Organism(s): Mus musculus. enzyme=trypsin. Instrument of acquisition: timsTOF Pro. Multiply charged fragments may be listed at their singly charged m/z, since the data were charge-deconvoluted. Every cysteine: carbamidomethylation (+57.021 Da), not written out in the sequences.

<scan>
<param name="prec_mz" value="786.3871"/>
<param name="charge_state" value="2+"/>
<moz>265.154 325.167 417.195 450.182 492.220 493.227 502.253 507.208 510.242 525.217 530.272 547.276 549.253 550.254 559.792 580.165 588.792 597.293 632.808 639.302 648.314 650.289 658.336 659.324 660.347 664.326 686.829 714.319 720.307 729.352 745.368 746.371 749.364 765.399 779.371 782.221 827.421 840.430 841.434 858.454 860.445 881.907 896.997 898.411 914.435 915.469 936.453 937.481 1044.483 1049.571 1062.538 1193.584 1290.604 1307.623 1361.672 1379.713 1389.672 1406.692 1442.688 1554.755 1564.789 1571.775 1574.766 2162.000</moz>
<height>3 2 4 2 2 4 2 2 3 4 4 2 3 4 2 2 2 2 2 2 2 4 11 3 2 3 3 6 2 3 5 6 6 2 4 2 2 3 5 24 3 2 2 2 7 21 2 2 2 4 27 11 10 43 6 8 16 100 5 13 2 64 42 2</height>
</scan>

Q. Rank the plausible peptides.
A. KCQLQSLGFMNVF, probability 99%

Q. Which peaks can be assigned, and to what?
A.
mz,ion
265.154,y2
510.242,y4
714.319,y6
827.421,y7
914.435,y8
417.195,b3
530.272,b4
658.336,b5
745.368,b6
858.454,b7
915.469,b8
1062.538,b9
1193.584,b10
597.293,b10^2
1307.623,b11
1406.692,b12
840.430,b7-18
841.434,b7-17
588.792,b10-17^2
1290.604,b11-17
1389.672,b12-17
1571.775,parent
450.182,int(GFMN)

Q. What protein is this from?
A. Uromodulin (Umod, Q91X17), residues 347 to 359.

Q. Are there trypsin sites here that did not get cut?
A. Cleavage was missed after K1, for a total of 1.